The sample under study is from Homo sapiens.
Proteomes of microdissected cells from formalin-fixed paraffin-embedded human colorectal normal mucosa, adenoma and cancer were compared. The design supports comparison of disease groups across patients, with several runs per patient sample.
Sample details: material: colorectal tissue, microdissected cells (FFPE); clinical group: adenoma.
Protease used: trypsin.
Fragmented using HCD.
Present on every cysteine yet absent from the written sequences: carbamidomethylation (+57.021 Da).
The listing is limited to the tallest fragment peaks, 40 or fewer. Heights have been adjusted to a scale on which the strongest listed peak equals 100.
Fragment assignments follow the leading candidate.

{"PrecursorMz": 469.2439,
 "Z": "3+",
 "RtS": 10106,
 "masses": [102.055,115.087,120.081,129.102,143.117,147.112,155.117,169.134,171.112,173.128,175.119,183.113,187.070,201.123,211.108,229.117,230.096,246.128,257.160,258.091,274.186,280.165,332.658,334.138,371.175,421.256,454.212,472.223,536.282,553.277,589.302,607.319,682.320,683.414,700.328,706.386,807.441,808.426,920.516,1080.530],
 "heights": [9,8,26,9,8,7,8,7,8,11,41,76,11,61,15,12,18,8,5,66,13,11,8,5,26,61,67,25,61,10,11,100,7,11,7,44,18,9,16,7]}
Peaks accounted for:
* 175.119 = y1+ +R
* 274.186 = y2+ +V
* 421.256 = y3+ +F
* 536.282 = y4+ +D
* 607.319 = y5+ +A
* 706.386 = y6+ +V
* 807.441 = y7+ +T
* 920.516 = y8+ +L
* 1080.530 = y9+ +C
* 589.302 = y10++ +P
* 229.117 = b2+ +EV
* 700.328 = b6+
* 257.160 = y2-NH3+
* 211.108 = b2-H2O+
* 682.320 = b6-H2O+
* 102.055 = a1+
* 201.123 = a2+
* 143.117 = internal VA-CO
* 171.112 = internal VA
* 187.070 = internal AD
* 230.096 = internal PC-CO
* 258.091 = internal PC
* 334.138 = internal ADF
* 371.175 = internal PCL
* 472.223 = internal PCLT
* 120.081 = immonium F
Suggested sequence: EVPCLTVADFVR [99%]
Modified residues: only the fixed ones
Formula: C62H100N16O19S
Bonds covered: 10 of 11
Taxon: Homo sapiens
Measured neutral mass: 1404.710 Da
Order not shown by the fragments: E1-V2